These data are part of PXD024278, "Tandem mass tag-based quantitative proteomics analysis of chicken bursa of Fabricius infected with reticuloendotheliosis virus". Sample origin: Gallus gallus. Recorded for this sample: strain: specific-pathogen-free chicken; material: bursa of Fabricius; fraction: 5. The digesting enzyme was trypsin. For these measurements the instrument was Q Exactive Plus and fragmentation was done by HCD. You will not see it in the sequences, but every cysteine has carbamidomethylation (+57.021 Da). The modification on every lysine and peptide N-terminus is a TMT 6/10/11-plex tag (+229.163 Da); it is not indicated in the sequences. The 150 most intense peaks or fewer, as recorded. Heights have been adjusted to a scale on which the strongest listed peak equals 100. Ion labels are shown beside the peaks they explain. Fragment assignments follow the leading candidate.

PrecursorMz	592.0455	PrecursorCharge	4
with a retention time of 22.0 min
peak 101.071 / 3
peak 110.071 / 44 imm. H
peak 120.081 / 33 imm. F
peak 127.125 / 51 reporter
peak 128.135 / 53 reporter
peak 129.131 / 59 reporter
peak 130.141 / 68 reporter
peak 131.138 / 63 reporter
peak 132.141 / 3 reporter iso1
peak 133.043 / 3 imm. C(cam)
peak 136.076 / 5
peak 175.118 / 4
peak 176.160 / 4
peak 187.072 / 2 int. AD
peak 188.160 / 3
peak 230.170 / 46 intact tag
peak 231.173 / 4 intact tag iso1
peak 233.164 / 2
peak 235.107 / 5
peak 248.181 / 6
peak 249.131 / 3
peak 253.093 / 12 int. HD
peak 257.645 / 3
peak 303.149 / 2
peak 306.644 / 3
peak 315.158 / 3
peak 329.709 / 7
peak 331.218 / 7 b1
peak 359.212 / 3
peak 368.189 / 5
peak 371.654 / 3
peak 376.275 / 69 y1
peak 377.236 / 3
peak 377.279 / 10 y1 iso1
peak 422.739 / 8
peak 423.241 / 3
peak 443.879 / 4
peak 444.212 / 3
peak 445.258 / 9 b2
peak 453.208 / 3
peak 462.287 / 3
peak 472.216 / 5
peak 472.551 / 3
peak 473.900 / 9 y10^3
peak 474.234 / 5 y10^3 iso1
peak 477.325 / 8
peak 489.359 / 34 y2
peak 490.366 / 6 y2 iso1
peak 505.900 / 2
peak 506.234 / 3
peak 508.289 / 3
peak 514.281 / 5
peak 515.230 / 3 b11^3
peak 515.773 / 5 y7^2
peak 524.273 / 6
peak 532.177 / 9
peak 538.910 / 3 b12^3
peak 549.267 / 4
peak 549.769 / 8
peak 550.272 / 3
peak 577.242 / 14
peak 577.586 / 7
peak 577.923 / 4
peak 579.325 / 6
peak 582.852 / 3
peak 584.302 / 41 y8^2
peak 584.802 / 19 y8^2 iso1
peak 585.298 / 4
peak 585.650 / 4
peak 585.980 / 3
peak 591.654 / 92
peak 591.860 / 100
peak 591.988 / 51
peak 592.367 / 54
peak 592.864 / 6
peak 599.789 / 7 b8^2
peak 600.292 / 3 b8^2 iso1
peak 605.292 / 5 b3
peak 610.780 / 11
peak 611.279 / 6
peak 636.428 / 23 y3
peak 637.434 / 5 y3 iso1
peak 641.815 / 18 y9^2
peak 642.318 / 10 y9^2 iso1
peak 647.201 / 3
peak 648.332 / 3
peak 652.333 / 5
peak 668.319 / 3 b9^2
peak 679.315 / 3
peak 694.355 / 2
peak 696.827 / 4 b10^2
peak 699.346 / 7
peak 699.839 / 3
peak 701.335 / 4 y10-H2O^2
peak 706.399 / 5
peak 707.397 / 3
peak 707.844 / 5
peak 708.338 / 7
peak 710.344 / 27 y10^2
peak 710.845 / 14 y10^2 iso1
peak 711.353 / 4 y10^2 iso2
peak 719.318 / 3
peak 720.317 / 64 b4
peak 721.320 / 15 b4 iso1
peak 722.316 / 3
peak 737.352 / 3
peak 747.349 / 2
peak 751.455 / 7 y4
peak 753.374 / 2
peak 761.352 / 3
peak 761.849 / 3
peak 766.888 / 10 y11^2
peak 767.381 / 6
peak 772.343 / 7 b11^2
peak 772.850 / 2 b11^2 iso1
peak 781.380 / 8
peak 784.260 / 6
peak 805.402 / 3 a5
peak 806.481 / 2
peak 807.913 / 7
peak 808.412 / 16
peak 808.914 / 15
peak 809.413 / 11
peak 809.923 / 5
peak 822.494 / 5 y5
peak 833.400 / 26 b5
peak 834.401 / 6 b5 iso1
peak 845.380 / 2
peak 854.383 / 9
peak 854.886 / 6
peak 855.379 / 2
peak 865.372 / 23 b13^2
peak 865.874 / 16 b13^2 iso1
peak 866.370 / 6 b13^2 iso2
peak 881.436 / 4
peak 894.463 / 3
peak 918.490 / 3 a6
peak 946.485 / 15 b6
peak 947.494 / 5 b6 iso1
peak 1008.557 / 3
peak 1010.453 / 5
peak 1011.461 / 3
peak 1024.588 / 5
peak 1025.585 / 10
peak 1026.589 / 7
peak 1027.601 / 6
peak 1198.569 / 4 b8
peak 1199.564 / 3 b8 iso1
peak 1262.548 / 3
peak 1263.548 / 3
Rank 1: TNCDLLHDHGEADFLK with a sodium ion in place of a proton (+21.982 Da); the site is not settled, probability 0.90
Taxon: Gallus gallus